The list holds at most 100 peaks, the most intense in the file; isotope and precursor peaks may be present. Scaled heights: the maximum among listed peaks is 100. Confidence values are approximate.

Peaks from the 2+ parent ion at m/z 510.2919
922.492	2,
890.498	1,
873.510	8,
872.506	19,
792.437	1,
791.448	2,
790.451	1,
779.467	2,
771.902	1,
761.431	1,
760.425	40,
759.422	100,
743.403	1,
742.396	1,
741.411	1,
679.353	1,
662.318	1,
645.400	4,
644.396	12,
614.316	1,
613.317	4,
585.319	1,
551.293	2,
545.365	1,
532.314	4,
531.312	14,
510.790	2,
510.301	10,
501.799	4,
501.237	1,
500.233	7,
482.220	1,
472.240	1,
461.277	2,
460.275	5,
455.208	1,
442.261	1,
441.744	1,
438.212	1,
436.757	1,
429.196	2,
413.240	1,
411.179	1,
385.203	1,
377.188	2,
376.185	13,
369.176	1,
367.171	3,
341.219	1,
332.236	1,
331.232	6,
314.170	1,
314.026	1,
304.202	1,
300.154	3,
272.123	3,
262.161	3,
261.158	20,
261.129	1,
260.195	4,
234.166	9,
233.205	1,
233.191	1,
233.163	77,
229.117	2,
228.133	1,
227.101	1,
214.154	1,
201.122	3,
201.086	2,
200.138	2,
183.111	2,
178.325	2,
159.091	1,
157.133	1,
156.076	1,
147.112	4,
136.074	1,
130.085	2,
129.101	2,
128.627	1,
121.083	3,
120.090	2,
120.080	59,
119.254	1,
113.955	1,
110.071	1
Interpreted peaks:
147.112  y1
260.195  y2
331.232  y3
460.275  y4
531.312  y5
644.396  y6
759.422  y7
872.506  y8
436.757  y8^2
261.158  b2
376.185  b3
129.101  y1-H2O
130.085  y1-NH3
442.261  y4-H2O
741.411  y7-H2O
742.396  y7-NH3
233.163  a2
201.086  int AE
201.122  int LD-CO
229.117  int LD
272.123  int AEA
300.154  int DLA
314.170  int LAE
413.240  int LDLA
429.196  int DLAE
120.080  immonium F
121.083  immonium F isotope
234.166  a2 isotope
262.161  b2 isotope
332.236  y3 isotope
377.188  b3 isotope
461.277  y4 isotope
532.314  y5 isotope
645.400  y6 isotope
743.403  y7-NH3 isotope
760.425  y7 isotope
761.431  y7 2nd isotope
873.510  y8 isotope
Assignment: FLDLAEALK (secure)
Modified residues: none | Molecular formula: C48H78N10O14 | Calculated monoisotopic mass: 1018.5699 Da | Precursor error: -0.6 ppm | Matched intensity: 86% | Bonds covered: 8 of 8 | Neutral mass: 1018.569 Da

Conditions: Species in the dataset: Yarrowia lipolytica and Rhodotorula toruloides. Experimental condition: strain: IFO0880; material: cells; method: label-free data-dependent acquisition, Orbitrap Fusion Lumos. The proteins were cleaved with trypsin. Fragmentation was done with HCD.